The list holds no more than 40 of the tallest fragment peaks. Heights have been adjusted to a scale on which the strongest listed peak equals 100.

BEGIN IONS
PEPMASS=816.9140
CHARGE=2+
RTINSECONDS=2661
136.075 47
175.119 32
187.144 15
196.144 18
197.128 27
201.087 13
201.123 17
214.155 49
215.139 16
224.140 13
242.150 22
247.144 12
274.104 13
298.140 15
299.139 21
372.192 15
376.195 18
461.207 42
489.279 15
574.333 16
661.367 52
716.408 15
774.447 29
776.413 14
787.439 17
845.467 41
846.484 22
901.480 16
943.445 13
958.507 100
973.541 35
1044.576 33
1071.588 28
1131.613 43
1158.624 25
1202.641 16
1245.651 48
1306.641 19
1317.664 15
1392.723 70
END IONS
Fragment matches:
y1	175.119
y6	574.333
y7	661.367
y8	774.447
y10	973.541
y11	1044.576
y12	1131.613
y13	1202.641
y14	1317.664
b3-H2O	298.140
int(GAL)	242.150
int(N(deam)AS)	274.104
Proposed sequence: N(deam)SLN(deam)ASAQAISGTGALR (0.95)
Molecular formula: C66H113N21O27
Theoretical neutral mass: 1631.8115 Da
Error: +1.2 ppm
Bonds covered: 9 of 16
Precursor neutral mass: 1631.813 Da

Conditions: Sample conditions: organism: Pseudodiploria clivosa; material: coral nubbin (tissue with skeleton). Protease for the digest: trypsin. The instrument in this experiment was Orbitrap Fusion Lumos.